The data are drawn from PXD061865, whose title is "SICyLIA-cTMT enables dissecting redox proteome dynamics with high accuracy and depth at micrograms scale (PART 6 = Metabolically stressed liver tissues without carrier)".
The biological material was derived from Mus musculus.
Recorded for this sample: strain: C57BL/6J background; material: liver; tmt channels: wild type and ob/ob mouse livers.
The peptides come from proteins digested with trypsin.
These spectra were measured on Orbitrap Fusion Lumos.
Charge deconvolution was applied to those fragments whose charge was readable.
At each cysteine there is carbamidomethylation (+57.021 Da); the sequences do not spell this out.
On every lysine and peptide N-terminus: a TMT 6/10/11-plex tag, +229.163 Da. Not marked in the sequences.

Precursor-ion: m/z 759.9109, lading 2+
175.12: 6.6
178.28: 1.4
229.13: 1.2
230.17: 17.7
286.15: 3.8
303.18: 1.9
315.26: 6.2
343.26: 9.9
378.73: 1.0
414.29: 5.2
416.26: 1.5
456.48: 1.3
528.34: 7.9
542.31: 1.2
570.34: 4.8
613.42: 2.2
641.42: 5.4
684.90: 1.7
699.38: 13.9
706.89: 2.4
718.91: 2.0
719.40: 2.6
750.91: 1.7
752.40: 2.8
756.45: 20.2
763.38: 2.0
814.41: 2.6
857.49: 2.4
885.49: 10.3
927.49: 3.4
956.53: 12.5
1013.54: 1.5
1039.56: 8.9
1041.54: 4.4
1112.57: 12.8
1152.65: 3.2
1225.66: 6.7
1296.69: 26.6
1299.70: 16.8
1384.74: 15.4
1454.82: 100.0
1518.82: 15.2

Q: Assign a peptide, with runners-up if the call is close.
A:
1. LANIDEAM[+15.9949]LQR (confidence 99%)

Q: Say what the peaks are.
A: {"y1": 175.12, "whole tag": 230.17, "y2-NH3": 286.15, "y2": 303.18, "a1": 315.26, "b1": 343.26, "b2": 414.29, "y3": 416.26, "b3": 528.34, "y5-CH4SO": 570.34, "a4": 613.42, "b4": 641.42, "y6-CH4SO": 699.38, "precursor-H2O 2+": 750.91, "b5": 756.45, "y6": 763.38, "y7-CH4SO": 814.41, "a6": 857.49, "b6": 885.49, "y8-CH4SO": 927.49, "b7": 956.53, "b8-CH4SO": 1039.56, "y9-CH4SO": 1041.54, "y10-CH4SO": 1112.57, "b9-CH4SO": 1152.65, "precursor": 1518.82}

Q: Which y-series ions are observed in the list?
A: y1, y2, y3 and y6.

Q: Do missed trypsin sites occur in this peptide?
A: Zero.